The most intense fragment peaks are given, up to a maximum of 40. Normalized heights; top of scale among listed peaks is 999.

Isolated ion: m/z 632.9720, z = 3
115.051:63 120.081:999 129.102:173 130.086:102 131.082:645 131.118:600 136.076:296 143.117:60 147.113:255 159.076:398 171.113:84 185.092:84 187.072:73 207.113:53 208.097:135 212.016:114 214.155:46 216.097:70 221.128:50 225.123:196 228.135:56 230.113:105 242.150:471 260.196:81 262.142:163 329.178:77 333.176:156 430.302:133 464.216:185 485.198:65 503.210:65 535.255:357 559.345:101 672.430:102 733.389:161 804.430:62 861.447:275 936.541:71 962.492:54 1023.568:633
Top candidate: SAGGETPSTFTGAVVAMADK [99%]
Modified residues: none | Chemical formula: C80H129N21O30S | Intensity explained: 61% | From protein: Glycine--tRNA ligase beta subunit (glyS, P54381) | Residues: 438-457 | Taxon: Bacillus subtilis
Matched peaks: 115.051 is int. GG; 120.081 is Imm-F; 129.102 is y1-H2O; 130.086 is y1-NH3; 131.082 is a2; 143.117 is int. AV-CO; 147.113 is y1; 159.076 is b2; 171.113 is int. AV; 185.092 is int. PS; 187.072 is int. GE; 216.097 is b3; 228.135 is int. GAV; 230.113 is int. TGA; 262.142 is y2; 329.178 is int. TGAV; 333.176 is y3; 464.216 is y4; 485.198 is b6-H2O; 503.210 is b6; 535.255 is y5; 733.389 is y7; 804.430 is y8; 861.447 is y9; 962.492 is y10

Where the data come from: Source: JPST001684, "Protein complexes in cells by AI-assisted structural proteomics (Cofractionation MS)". The sample under study is from Bacillus subtilis subsp. subtilis str. 168. Sample details: strain: 168. Proteins were digested with trypsin. Instrument of acquisition: Q Exactive.